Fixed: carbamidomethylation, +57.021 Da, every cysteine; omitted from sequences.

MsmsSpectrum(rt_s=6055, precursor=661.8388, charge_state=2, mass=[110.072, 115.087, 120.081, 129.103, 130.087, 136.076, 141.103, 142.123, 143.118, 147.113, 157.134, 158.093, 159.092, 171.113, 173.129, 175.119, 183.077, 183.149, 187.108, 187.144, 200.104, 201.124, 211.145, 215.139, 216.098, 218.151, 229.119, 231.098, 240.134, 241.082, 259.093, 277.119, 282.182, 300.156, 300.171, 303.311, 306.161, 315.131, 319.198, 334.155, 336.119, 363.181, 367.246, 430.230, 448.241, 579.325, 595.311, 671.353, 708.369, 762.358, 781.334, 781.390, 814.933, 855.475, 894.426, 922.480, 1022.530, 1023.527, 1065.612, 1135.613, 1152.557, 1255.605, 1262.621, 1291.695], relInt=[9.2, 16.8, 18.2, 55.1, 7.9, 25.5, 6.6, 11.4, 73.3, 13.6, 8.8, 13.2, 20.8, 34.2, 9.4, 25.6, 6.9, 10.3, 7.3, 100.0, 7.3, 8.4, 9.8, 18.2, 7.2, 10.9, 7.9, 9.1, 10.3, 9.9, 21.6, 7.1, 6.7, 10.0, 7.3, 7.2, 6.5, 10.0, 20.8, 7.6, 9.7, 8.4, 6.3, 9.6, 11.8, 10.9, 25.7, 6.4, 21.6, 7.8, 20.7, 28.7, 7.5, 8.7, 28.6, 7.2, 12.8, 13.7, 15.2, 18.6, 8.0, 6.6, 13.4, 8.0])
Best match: AVEEIWFETAK (prob. 0.99)
Monoisotopic mass: 1321.6554 Da
Intensity explained: 36%
Source protein: Hydroxylysine kinase (Hykk, Q5U5V2)
Organism: Mus musculus
Observed mass: 1321.663 Da
Order not fixed by the main ion series: A1-V2, E4-I5
Fragment annotation: [(120.081, "immonium F"), (129.103, "y1-H2O+"), (130.087, "y1-NH3+"), (143.118, "a2+"), (147.113, "y1+"), (159.092, "immonium W"), (171.113, "b2+"), (201.124, "y2-NH3+"), (218.151, "y2+"), (300.156, "b3+"), (319.198, "y3+"), (430.230, "y4-H2O+"), (448.241, "y4+"), (595.311, "y5+"), (781.390, "y6+"), (1152.557, "y9+")]

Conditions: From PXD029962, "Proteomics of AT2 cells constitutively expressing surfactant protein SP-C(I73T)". Origin (species): Mus musculus. Sample details: strain: C57BL/6J; material: isolated lung alveolar type 2 cells; genotype: Sftpc I73T knock-in (I73T/CreERT). The enzyme used for digestion was trypsin. Instrument = Q Exactive HF; fragmentation = HCD.